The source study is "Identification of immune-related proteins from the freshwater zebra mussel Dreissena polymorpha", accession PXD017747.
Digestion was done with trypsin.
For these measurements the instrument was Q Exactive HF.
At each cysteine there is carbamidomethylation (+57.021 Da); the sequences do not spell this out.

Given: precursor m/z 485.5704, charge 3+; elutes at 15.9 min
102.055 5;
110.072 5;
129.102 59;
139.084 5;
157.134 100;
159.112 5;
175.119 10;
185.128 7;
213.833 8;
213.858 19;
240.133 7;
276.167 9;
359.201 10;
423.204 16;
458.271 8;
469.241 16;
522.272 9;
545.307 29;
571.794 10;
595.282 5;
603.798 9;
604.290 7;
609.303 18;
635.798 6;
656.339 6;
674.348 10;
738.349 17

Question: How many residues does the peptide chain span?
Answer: Its length is 12 residues.

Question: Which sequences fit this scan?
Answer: AIKEQM[+15.9949]ESVM[+15.9949]TR, 0.99

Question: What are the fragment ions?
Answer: E immonium = 102.055, a2 = 157.134, y1 = 175.119, b2 = 185.128, y2 = 276.167, y3 = 423.204, y4-CH4SO = 458.271, y4 = 522.272, y5-CH4SO = 545.307, y10-CH4SO²⁺ = 603.798, y5 = 609.303, y10²⁺ = 635.798, y6-CH4SO = 674.348, y6 = 738.349

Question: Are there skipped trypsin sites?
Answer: Missed cleavage count: 1; located after K3.

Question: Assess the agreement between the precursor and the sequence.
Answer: The theoretical value, m/z 485.5708, yields a relative error of -0.8 ppm.